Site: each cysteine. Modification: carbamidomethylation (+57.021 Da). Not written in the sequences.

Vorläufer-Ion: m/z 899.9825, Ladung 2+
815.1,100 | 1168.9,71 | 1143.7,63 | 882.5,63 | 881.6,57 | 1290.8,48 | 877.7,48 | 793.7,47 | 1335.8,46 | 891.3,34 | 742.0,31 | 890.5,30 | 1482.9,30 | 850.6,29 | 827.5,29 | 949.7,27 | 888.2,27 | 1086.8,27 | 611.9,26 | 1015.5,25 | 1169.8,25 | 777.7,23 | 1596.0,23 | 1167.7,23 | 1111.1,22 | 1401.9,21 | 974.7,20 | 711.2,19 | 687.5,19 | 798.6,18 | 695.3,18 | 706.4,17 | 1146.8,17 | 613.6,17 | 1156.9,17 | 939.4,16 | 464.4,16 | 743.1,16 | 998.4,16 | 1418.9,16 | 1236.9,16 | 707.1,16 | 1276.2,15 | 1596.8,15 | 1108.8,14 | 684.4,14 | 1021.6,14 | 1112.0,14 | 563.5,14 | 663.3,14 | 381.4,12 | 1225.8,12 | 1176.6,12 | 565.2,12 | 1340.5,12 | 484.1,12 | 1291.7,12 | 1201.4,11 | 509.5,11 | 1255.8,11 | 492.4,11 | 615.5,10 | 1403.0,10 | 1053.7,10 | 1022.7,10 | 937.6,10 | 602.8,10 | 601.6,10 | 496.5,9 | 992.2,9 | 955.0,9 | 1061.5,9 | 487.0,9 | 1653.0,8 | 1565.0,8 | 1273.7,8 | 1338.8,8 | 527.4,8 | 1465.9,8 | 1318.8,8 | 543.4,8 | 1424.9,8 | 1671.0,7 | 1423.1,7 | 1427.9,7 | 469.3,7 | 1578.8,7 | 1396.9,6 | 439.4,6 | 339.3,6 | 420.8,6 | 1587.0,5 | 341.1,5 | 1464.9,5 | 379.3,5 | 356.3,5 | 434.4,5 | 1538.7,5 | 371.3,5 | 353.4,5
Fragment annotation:
| m/z | ion |
|---|---|
| 353.4 | a4 |
| 381.4 | b4 |
| 464.4 | y4 |
| 469.3 | b9^2 |
| 492.4 | b5-NH3 |
| 509.5 | b5 |
| 563.5 | y5 |
| 742.0 | b14^2 |
| 815.1 | y15^2 |
| 850.6 | b8 |
| 891.3 | precursor-H2O^2 |
| 937.6 | b9 |
| 949.7 | y9 |
| 1086.8 | y10 |
| 1108.8 | b11 |
| 1143.7 | y11 |
| 1236.9 | b12 |
| 1290.8 | y12 |
| 1291.7 | y12 M+1 |
| 1318.8 | b13-NH3 |
| 1335.8 | b13 |
| 1418.9 | y13 |
| 1464.9 | b14-H2O |
| 1465.9 | b14-NH3 |
| 1482.9 | b14 |
| 1596.0 | b15 |
| 1653.0 | b16 |
Call: LGPLQFGHSNGQVFLGK (99%)
Modified residues: none
Chemical formula: C83H127N23O22
Monoisotopic mass: 1797.9526 Da
Mass error: -1.2 ppm
Backbone bonds with an ion: 13 of 16
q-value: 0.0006
Protein match: ATP-dependent zinc metalloprotease FtsH (ftsH, A0A0H3KEJ6)
Position in protein: 524-540
Taxon: Staphylococcus aureus
Measured neutral mass: 1797.950 Da

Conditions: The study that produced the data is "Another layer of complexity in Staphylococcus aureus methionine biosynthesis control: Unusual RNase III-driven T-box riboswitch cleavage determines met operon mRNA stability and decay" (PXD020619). Sample organism: Staphylococcus aureus subsp. aureus str. Newman. Glass-bead lysis, TCEP reduction, iodoacetamide alkylation, tryptic in-solution digest, C18 ZipTip desalting; nanoLC (20 cm C18, 180 min acetonitrile gradient) on Orbitrap Elite/Velos Pro, full scan at 60,000 resolution, top-20 CID MS/MS in ion trap. The protease here was trypsin. Expect fragment mass errors of up to 0.5 m/z.